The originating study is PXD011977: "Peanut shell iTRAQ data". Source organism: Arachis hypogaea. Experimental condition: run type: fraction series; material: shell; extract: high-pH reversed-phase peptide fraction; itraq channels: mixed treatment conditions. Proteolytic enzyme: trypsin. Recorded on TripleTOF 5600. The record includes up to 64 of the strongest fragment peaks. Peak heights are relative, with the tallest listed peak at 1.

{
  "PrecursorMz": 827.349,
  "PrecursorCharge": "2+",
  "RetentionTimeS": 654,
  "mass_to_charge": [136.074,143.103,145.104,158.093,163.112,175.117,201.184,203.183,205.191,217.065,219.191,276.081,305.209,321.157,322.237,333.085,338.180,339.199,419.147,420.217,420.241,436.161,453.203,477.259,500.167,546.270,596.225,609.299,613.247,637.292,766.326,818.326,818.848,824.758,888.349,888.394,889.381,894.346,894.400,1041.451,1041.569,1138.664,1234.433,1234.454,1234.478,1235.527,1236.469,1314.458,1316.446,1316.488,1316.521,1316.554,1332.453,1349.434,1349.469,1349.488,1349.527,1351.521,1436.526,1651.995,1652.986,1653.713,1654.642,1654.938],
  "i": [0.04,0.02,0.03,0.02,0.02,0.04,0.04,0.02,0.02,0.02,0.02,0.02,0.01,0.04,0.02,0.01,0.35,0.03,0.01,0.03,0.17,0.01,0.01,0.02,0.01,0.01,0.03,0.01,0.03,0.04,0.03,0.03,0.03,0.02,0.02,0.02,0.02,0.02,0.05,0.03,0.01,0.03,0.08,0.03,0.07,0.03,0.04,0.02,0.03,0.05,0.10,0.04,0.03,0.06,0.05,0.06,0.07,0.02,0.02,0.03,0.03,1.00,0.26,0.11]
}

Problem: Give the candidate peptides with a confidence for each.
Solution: [+304.2054]-DGC[+57.0215]EQFC[+57.0215]DYR
Assignment confidence: 99%
Next best: none

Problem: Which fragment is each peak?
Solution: {"Imm-Y": 136.07, "y1-NH3": 158.09, "y1": 175.12, "intact tag": 305.21, "y2-NH3": 321.16, "y2": 338.18, "b1": 420.24, "int(QFC[+57.0215])": 436.16, "y3": 453.20, "b2": 477.26, "y4-NH3": 596.23, "a3": 609.30, "y4": 613.25, "b3": 637.29, "b4": 766.33, "prec-H2O 2+": 818.33, "prec-NH3 2+": 818.85, "y6": 888.35, "b5": 894.40, "b6": 1041.45, "y9": 1234.45, "b8": 1316.52}

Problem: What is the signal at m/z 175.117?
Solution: The peak at m/z 175.117 is assigned to y1, which represents the last residue (R), charge 1+.

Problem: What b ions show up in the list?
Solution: b1, b2, b3, b4, b5, b6 and b8.

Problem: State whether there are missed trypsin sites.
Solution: None.